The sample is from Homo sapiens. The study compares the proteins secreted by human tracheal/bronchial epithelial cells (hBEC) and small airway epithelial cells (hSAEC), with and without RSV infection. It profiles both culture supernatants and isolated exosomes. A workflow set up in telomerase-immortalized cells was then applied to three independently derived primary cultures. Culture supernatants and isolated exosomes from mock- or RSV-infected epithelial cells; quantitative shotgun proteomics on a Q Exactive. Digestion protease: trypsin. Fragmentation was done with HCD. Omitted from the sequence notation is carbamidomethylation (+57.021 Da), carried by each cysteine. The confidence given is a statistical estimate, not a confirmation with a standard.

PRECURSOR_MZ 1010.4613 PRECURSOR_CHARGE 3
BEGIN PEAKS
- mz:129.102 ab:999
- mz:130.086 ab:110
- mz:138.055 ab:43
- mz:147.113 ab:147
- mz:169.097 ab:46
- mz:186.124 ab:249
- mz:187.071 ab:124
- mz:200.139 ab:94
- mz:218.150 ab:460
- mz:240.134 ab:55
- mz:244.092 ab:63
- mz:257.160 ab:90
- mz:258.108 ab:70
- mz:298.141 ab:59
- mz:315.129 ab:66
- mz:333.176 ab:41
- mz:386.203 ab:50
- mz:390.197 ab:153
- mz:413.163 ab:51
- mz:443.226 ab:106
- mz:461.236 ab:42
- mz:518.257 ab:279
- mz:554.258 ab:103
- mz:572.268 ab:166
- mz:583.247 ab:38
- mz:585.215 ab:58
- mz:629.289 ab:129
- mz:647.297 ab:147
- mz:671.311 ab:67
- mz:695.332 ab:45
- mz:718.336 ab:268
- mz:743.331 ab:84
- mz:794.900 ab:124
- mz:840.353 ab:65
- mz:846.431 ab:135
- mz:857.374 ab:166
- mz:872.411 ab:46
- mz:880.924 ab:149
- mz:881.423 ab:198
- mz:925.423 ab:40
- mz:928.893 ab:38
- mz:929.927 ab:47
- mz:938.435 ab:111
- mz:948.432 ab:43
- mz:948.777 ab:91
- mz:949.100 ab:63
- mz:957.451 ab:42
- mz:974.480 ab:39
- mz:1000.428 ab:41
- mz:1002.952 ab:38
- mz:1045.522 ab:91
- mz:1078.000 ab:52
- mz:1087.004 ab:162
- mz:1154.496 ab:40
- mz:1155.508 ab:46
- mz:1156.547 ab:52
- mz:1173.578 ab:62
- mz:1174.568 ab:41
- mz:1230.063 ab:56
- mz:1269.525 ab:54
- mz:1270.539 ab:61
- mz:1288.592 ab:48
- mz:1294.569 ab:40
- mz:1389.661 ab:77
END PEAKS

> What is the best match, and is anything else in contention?
#1 ADAGKEGNNPAEN[+0.9840]GDAKTDQAQKAEGAGDAK | 99%

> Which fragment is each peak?
129.102 → y(1)-H2O
130.086 → y(1)-NH3
147.113 → y(1)
169.097 → int PA
186.124 → int GK
187.071 → b(2)
200.139 → y(2)-H2O
218.150 → y(2)
244.092 → int DQ
257.160 → int QK
258.108 → b(3)
298.141 → int PAE
315.129 → b(4)
333.176 → y(3)
386.203 → int AGKE
390.197 → y(4)
413.163 → int PAEN[+0.9840]
443.226 → b(5)
461.236 → y(5)
518.257 → y(6)
554.258 → b(6)-H2O
572.268 → b(6)
585.215 → int PAEN[+0.9840]GD
629.289 → b(7)
647.297 → y(7)
695.332 → y(14)(2+)
718.336 → y(8)
743.331 → b(8)
794.900 → y(16)(2+)
840.353 → b(9)-NH3
846.431 → y(9)
857.374 → b(9)
872.411 → y(18)-NH3(2+)
880.924 → y(18)(2+)
881.423 → y(18)(2+) iso1
928.893 → b(19)(2+)
929.927 → y(19)-NH3(2+)
938.435 → y(19)(2+)
948.432 → y(29)(3+)
957.451 → y(10)-NH3
974.480 → y(10)
1002.952 → y(20)(2+)
1045.522 → y(11)
1078.000 → y(22)-H2O(2+)
1087.004 → y(22)(2+)
1154.496 → b(12)
1155.508 → b(12) iso1
1156.547 → y(12)-NH3
1173.578 → y(12)
1269.525 → b(13)
1270.539 → b(13) iso1
1389.661 → y(14)